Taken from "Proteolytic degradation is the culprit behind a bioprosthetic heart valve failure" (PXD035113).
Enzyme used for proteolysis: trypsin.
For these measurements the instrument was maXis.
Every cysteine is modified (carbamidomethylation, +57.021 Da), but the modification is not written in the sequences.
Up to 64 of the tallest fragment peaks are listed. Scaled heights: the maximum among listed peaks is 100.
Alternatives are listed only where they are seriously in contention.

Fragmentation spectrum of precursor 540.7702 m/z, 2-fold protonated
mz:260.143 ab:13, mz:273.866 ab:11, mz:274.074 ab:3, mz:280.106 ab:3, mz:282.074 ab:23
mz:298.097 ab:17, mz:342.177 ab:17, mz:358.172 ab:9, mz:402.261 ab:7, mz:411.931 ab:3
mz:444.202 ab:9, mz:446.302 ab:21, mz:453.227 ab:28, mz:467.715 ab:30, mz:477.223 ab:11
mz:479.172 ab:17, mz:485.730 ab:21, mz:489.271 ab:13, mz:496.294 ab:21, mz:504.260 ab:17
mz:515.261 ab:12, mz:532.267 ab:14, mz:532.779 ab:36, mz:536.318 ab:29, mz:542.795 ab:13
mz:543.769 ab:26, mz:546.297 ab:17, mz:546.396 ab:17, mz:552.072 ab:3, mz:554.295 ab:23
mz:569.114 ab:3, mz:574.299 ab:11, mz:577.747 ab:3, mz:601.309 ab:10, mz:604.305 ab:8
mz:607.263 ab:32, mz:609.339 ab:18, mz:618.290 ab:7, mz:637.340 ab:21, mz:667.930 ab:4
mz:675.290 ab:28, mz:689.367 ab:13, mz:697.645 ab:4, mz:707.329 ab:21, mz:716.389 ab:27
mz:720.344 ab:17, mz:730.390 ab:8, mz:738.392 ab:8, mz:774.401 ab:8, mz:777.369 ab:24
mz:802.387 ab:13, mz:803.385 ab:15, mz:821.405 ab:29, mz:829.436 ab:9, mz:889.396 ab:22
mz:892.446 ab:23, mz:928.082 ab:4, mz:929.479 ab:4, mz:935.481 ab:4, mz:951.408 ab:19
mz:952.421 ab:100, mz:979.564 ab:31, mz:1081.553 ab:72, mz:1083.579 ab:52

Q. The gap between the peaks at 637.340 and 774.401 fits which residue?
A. Peak-to-peak difference 137.061; matches histidine (H), residue mass 137.059.

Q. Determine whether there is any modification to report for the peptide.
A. None to report.

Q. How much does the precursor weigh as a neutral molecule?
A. That works out to 1079.526 Da: (m/z − 1.00728) × 2.

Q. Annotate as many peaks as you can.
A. 260.143 b2; 444.202 y3; 467.715 b7²⁺; 515.261 int. TLYH; 532.267 precursor-NH3²⁺; 607.263 y4; 609.339 a5; 637.340 b5; 720.344 y5; 774.401 b6; 803.385 y6-H2O; 821.405 y6; 952.421 y7

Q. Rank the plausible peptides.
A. KMTLYHCK
Reliability: 99%